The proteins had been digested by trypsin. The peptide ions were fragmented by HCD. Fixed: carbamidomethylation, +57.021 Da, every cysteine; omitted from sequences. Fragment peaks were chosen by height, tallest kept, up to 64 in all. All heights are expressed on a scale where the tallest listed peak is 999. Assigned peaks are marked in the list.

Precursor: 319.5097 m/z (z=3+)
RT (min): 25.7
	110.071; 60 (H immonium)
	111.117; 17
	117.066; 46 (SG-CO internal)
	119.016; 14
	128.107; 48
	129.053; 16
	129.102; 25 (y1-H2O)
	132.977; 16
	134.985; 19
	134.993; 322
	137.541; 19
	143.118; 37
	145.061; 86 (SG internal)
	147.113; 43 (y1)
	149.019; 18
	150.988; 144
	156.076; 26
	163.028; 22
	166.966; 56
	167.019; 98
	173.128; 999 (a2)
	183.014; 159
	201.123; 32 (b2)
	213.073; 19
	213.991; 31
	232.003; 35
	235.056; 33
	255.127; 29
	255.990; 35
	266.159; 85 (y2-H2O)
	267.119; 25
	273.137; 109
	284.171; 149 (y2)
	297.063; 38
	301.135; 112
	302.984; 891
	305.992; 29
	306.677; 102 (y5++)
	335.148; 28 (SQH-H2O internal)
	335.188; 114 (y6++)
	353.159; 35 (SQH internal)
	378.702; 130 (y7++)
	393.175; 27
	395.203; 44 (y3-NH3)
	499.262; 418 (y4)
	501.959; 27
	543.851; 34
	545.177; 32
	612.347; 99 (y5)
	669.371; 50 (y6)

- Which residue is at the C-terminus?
  It is lysine (K).

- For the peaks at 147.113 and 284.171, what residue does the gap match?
  Peak-to-peak difference 137.058; matches histidine (H), residue mass 137.059.

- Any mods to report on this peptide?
  No, none to report.

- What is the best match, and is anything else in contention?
  1. SISGLSQHK [confident, 99%]

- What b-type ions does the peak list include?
  b2.

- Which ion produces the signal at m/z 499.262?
  m/z 499.262 is labelled y4, which refers to the last 4 residues (SQHK), charge 1+.